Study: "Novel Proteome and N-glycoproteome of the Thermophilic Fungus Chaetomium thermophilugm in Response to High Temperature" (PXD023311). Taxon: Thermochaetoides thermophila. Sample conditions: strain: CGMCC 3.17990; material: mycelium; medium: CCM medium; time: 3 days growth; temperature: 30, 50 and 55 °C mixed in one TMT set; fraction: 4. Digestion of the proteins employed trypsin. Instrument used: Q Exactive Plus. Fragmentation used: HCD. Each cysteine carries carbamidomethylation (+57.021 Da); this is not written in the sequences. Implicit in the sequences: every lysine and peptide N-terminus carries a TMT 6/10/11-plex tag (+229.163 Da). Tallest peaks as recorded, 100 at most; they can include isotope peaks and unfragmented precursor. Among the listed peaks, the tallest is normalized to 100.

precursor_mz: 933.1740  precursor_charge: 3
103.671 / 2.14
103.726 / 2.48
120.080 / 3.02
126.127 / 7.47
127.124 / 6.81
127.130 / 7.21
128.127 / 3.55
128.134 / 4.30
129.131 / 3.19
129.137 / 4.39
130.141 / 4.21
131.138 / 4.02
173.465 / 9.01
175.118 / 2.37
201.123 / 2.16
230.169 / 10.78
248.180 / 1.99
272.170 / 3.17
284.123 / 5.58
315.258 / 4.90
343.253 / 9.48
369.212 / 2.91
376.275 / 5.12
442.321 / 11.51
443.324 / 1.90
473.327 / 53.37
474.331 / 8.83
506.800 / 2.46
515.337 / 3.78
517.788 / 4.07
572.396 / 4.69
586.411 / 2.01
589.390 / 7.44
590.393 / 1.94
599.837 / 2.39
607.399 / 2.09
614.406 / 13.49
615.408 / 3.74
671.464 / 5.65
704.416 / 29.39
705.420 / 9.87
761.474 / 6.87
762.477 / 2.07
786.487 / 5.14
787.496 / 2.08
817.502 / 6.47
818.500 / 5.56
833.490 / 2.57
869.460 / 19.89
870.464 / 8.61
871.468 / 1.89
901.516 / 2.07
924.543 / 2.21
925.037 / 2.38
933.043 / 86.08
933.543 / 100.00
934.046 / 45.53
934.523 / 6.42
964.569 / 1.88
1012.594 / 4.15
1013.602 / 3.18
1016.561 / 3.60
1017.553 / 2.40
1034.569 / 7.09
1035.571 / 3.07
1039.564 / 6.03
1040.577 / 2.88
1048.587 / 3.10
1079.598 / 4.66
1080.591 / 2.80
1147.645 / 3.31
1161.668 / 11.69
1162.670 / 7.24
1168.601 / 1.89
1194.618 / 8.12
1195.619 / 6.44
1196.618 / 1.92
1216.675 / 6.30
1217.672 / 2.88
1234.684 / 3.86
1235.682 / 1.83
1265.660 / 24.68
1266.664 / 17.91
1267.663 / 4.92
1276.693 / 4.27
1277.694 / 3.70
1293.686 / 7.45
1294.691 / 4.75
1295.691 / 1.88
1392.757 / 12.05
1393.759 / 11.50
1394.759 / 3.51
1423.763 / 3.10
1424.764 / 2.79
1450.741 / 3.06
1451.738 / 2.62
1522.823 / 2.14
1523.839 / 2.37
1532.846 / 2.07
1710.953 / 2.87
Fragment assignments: y1 +R 175.118; y2 +P 272.170; y7 869.460; y9 +GL 1039.564; y10 +E 1168.601; y11 +P 1265.660; y13 +GQ 1450.741; b3 +ATL 515.337; b4 +V 614.406; b5 +F 761.474; b8 +GDT 1034.569; b9 +L 1147.645; b10 +S 1234.684; b13 +LGQ 1532.846; b8-H2O 1016.561; b10-H2O 1216.675; a4 586.411; int PEG 284.123; imm. F 120.080; whole tag 230.169; reporter 126.127; reporter 127.124; reporter 127.130; reporter 128.127; reporter 128.134; reporter 129.131; reporter 129.137; reporter 130.141; reporter 131.138; b4 isotope 615.408; b5 isotope 762.477; y7 isotope 870.464; y7 2nd isotope 871.468; b8 isotope 1035.571; b10-H2O isotope 1217.672; b10 isotope 1235.682; y11 isotope 1266.664; y11 2nd isotope 1267.663; y13 isotope 1451.738
Potential peptides:
1. ATLVFGDTLSLGQPEGLPSLWNPR (confidence 0.99)
Mods: only the fixed ones
Elemental formula: C125[13C]4H202N31[15N]O37
Calculated monoisotopic mass: 2796.5013 Da
Protein: Serine-type endopeptidase-like protein (CTHT_0039850, G0S8P3)
Location: 815-838
Precursor neutral mass: 2796.500 Da